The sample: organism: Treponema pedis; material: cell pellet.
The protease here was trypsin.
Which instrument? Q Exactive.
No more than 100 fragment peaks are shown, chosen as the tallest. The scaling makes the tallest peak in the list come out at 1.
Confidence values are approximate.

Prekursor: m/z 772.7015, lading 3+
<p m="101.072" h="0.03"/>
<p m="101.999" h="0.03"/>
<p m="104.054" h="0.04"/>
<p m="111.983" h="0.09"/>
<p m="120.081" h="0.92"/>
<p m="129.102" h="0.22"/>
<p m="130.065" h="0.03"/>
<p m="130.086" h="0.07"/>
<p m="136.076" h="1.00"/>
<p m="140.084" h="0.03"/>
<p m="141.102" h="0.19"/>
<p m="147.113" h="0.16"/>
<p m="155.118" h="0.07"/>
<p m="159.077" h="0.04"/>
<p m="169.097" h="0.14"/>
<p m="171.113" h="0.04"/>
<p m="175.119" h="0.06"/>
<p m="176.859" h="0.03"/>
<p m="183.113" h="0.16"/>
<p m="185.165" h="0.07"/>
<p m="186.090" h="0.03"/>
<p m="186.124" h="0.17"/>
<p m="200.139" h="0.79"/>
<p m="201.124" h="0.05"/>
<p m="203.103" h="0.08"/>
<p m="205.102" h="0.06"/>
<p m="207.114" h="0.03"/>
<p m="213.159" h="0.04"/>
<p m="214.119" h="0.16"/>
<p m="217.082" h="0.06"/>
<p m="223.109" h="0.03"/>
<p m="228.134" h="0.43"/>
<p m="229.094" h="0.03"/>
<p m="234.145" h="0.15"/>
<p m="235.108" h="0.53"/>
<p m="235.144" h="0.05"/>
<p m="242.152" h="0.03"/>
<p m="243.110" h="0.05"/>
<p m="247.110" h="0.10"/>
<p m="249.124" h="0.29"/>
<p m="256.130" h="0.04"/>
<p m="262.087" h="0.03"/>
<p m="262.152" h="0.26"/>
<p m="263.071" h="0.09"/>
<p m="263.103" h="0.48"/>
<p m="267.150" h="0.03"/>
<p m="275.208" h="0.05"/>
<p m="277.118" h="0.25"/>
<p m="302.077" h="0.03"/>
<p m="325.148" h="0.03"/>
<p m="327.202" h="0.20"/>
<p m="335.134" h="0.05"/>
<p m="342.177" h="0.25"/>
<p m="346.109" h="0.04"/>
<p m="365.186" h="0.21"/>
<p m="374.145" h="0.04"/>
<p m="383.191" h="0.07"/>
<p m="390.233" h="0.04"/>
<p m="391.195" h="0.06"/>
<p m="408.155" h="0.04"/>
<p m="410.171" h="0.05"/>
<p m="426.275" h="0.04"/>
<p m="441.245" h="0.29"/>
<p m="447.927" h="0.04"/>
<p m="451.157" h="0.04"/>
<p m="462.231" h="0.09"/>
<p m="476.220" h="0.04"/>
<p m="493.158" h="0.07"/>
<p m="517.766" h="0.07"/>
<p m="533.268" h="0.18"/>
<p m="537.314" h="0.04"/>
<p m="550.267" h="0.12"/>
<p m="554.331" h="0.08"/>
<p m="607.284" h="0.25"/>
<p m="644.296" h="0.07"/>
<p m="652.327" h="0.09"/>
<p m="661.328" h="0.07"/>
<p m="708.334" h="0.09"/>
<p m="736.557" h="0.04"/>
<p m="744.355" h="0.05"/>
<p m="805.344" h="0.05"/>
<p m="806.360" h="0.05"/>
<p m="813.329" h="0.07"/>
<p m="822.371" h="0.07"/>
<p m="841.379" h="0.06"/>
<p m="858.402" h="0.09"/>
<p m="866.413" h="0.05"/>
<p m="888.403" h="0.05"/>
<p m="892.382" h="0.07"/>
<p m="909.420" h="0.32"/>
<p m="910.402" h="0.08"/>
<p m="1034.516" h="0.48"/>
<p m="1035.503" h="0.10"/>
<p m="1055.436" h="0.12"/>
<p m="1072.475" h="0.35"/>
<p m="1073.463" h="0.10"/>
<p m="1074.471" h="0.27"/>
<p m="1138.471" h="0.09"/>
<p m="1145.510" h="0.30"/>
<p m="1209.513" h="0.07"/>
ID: NINVLVM[Oxidation]DTEVYSNTGGQMSK
Estimated confidence: 0.99
Not ruled out: none
Mods: oxidation on M7; Calculated mass: 2315.0773 Da; Precursor mass error: +2.3 ppm; Bonds covered: 12 of 20; Source protein: Pyruvate ferredoxin/flavodoxin oxidoreductase (TPE_0803, S6A867); Residues whose order the peaks leave open: N1-I2, V6-V11, Y12-S13, G17-Q18
Peak assignments: 101.072 is immonium Q, 104.054 is immonium M, 129.102 is y1-H2O, 130.086 is y1-NH3, 136.076 is immonium Y, 147.113 is y1, 200.139 is a2, 228.134 is b2, 234.145 is y2, 243.110 is internal GGQ, 325.148 is b3-NH3, 327.202 is internal INV, 342.177 is b3, 365.186 is y3, 441.245 is b4, 476.220 is y4-NH3, 493.158 is internal M[Oxidation]DTE, 550.267 is y5, 554.331 is b5, 607.284 is y6, 708.334 is y7, 805.344 is y8-NH3, 822.371 is y8, 892.382 is y9-NH3, 1072.475 is y10
Probably co-isolated: FEMAYNGIAIASENM[Oxidation]QAAESR (3+), giving 175.119 is y1, 262.152 is y2, 277.118 is b2, 391.195 is y3, 462.231 is y4, 533.268 is y5, 661.328 is y6, 813.329 is b7, 1209.513 is y11